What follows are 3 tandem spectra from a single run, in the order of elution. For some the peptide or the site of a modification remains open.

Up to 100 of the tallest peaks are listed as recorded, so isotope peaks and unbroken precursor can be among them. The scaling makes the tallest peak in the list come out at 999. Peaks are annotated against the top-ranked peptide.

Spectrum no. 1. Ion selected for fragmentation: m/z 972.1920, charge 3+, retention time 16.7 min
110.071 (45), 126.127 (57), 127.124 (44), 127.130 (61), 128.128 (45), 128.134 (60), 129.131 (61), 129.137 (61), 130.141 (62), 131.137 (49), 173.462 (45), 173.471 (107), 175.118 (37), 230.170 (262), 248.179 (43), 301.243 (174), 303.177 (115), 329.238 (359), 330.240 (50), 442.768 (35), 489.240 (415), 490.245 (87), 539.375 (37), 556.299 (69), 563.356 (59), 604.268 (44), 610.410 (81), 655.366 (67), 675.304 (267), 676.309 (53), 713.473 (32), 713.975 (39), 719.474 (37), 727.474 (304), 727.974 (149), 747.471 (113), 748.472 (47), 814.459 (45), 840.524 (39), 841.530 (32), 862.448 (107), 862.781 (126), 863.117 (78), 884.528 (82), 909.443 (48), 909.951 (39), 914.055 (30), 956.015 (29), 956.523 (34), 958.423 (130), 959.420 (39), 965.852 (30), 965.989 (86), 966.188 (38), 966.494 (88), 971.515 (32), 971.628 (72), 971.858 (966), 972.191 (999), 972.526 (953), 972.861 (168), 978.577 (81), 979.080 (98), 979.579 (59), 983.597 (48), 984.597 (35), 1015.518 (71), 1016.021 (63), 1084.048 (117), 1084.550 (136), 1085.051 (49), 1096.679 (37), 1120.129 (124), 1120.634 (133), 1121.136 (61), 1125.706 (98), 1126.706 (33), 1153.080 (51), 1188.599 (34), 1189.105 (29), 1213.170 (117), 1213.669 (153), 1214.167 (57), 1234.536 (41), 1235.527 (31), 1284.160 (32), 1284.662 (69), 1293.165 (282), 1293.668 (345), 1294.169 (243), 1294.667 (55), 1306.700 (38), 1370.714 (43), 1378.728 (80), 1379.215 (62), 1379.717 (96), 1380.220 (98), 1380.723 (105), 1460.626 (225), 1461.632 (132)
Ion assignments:
imm. H 110.071
reporter ion 126.127
reporter ion 127.124
reporter ion 127.130
reporter ion 128.128
reporter ion 128.134
reporter ion 129.131
reporter ion 129.137
reporter ion 130.141
reporter ion 131.137
y1 175.118
tag ion 230.170
a1 301.243
y2 303.177
b1 329.238
b1 isotope 330.240
b6++ 442.768
y4 489.240
y4 isotope 490.245
b3 539.375
int(PIAHH) 556.299
y5 604.268
b4 610.410
int(PIAHHV) 655.366
y6 675.304
y6 isotope 676.309
a5 719.474
b9++ 727.474
b9++ isotope 727.974
b5 747.471
b5 isotope 748.472
b11++ 840.524
y21+++ 862.448
y21+++ isotope 862.781
y21+++ 2nd isotope 863.117
b6 884.528
y14++ 909.443
y14++ isotope 909.951
b12++ 914.055
y9 958.423
y9 isotope 959.420
precursor-H2O+++ 965.852
y15++ 965.989
precursor-H2O+++ isotope 966.188
y15++ isotope 966.494
precursor+++ 971.858
precursor+++ isotope 972.191
precursor+++ 2nd isotope 972.526
precursor+++ 3rd isotope 972.861
b13++ 978.577
b13++ isotope 979.080
b13++ 2nd isotope 979.579
b7 983.597
b7 isotope 984.597
y16++ 1015.518
y16++ isotope 1016.021
y17++ 1084.048
y17++ isotope 1084.550
y17++ 2nd isotope 1085.051
b8 1096.679
b16++ 1120.129
b16++ isotope 1120.634
b16++ 2nd isotope 1121.136
b18++ 1213.170
b18++ isotope 1213.669
b18++ 2nd isotope 1214.167
y11 1234.536
y21-H2O++ 1284.160
y21-NH3++ 1284.662
y21++ 1293.165
y21++ isotope 1293.668
y21++ 2nd isotope 1294.169
y21++ 3rd isotope 1294.667
y13 1460.626
y13 isotope 1461.632
Leading candidate: [+229.1629]-VPIAHHVIK[+229.1629]PEFEPADAN[+0.9840]GEQR picked at isotope +1
Reliability: fairly high

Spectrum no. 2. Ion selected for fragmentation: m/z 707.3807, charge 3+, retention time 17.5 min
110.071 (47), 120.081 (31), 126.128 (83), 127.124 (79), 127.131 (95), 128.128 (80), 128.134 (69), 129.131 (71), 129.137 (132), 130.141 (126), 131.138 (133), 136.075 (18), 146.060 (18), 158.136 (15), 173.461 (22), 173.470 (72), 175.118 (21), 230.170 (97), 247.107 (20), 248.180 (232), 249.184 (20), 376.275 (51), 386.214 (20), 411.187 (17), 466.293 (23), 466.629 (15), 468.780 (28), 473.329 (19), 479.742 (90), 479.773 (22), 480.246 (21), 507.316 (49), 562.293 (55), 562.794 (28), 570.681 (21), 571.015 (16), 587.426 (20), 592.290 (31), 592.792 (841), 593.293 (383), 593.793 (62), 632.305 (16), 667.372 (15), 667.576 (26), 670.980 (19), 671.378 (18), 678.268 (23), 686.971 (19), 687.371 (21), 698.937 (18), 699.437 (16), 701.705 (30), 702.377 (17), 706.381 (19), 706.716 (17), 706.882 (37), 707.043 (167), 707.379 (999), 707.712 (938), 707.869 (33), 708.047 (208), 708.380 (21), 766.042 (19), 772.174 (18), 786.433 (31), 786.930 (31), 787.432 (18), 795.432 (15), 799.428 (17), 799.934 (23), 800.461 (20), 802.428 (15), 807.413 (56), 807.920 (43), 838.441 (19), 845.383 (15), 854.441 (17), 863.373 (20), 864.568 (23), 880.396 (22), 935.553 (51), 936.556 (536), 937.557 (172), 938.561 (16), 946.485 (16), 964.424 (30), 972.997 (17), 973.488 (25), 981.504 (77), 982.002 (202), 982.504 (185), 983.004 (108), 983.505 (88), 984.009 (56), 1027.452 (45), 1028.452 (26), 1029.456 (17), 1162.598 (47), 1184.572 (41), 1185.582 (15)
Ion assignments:
imm. F 120.081
reporter ion 126.128
reporter ion 127.124
reporter ion 127.131
reporter ion 128.128
reporter ion 128.134
reporter ion 129.131
reporter ion 129.137
reporter ion 130.141
reporter ion 131.138
tag ion 230.170
y1 376.275
b4++ 468.780
y2 507.316
b1 587.426
y8++ 592.792
y8++ isotope 593.293
y8++ 2nd isotope 593.793
int(PE[+21.9819]VQSD) 678.268
precursor-NH3+++ 701.705
precursor+++ 707.379
precursor+++ isotope 707.712
precursor+++ 2nd isotope 708.047
precursor+++ 3rd isotope 708.380
b10++ 807.413
b10++ isotope 807.920
b4 936.556
b4 isotope 937.557
b4 2nd isotope 938.561
y8 1184.572
y8 isotope 1185.582
Leading candidate: [+229.1629]-K[+229.1629]FSDPEVQSDMK[+229.1629] with a sodium ion in place of a proton (+21.982 Da) (unlocalised)
Reliability: low

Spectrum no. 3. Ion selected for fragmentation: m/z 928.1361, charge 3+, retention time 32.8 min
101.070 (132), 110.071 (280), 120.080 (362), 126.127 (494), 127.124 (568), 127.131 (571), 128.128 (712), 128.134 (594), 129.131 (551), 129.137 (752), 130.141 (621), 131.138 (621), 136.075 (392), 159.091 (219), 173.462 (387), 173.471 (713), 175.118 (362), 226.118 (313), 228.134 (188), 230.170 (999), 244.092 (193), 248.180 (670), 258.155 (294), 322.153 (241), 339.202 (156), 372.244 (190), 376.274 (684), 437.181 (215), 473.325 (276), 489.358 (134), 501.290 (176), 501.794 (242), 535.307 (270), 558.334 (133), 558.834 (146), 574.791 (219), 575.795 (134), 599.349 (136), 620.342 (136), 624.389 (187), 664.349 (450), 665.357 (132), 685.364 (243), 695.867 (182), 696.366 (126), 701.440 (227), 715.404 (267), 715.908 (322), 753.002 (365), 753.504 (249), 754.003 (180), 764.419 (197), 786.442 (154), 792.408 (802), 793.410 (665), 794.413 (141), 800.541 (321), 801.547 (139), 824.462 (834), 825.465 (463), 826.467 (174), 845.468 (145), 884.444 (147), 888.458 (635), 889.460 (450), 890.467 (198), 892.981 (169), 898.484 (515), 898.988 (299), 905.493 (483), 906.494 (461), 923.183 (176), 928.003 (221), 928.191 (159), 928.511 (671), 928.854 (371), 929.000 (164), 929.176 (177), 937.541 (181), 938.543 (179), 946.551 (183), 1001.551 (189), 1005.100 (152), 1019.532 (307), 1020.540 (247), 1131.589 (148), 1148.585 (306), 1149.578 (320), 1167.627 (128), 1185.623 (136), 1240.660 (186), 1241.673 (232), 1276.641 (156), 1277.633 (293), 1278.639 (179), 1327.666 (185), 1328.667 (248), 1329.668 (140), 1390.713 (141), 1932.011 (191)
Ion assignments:
imm. Q 101.070
reporter ion 126.127
reporter ion 127.124
reporter ion 127.131
reporter ion 128.128
reporter ion 128.134
reporter ion 129.131
reporter ion 129.137
reporter ion 130.141
reporter ion 131.138
imm. Y 136.075
y1 175.118
tag ion 230.170
y2-CH4SO 258.155
y2 322.153
int(LPQ) 339.202
b2 372.244
y3 437.181
b3 535.307
y5-CH4SO 599.349
b4 664.349
b4 isotope 665.357
b5 792.408
b5 isotope 793.410
b5 2nd isotope 794.413
y7-CH4SO 824.462
y7-CH4SO isotope 825.465
y7-CH4SO 2nd isotope 826.467
y7 888.458
y7 isotope 889.460
y7 2nd isotope 890.467
b6 905.493
b6 isotope 906.494
y8-CH4SO 937.541
y8-CH4SO isotope 938.543
y8 1001.551
b7 1019.532
b7 isotope 1020.540
b8 1148.585
b8 isotope 1149.578
b9 1276.641
y11-CH4SO 1327.666
y11-CH4SO isotope 1328.667
y11-CH4SO 2nd isotope 1329.668
Leading candidate: [+229.1629]-AAYEQLNEQLC[+57.0215]TELPQLIDM[+15.9949]R picked at isotope +2
Reliability: high

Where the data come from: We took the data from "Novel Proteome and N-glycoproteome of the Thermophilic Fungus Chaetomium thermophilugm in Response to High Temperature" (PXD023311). Sample organism: Thermochaetoides thermophila. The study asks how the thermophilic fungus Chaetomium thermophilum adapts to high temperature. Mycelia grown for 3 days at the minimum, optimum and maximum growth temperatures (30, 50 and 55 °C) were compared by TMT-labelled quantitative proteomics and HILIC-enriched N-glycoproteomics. Sample conditions: strain: CGMCC 3.17990; material: mycelium; medium: CCM medium; time: 3 days growth; temperature: 30, 50 and 55 °C mixed in one TMT set; fraction: 15. Protein cleavage by trypsin. Note that the data were acquired on Q Exactive Plus with HCD fragmentation.